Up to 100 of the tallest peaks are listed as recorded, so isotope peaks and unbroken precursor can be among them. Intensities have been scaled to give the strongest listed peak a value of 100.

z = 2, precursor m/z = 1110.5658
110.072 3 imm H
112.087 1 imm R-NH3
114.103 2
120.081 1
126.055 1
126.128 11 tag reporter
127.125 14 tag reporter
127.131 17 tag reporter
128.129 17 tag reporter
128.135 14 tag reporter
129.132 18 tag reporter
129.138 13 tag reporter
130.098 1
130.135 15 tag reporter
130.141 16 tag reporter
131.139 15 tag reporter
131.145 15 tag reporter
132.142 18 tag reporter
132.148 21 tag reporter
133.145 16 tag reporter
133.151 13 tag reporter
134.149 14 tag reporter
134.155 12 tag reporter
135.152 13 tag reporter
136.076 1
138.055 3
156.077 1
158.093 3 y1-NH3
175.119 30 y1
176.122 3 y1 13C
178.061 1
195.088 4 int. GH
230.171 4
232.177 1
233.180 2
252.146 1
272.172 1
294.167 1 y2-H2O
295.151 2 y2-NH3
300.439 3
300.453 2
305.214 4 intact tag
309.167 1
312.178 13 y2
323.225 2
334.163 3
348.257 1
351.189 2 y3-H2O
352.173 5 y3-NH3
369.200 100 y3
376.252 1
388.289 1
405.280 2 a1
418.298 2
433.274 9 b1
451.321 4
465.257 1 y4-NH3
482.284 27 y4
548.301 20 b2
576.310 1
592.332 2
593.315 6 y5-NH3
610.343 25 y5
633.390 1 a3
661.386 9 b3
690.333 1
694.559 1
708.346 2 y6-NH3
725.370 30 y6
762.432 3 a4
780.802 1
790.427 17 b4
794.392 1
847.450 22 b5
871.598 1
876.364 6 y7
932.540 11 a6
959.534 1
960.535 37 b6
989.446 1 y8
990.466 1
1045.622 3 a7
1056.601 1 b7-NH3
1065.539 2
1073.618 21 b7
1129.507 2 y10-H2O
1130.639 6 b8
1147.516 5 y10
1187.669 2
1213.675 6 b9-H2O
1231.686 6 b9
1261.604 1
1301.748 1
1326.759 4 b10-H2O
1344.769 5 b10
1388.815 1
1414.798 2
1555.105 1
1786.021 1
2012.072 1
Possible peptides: {"[TMTpro]-QDLEGLIGTLC[Trioxidation]DQIGHR": "good, 90%"}
Formula: C86[13C]7H155N25[15N]2O33S
Monoisotopic mass: 2219.1177 Da
Intensity explained: 93%
Bond coverage: 16 of 16
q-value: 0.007
Organism: Homo sapiens
Neutral mass: 2219.117 Da
Order not shown by the fragments: none

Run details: Biological source: Homo sapiens. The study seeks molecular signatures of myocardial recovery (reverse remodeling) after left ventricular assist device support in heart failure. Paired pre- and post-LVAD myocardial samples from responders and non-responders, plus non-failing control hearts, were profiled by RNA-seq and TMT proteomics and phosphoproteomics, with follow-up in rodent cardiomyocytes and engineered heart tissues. The proteins had been digested by trypsin. Instrument = Q Exactive HF-X. Charge deconvolution was applied to those fragments whose charge was readable.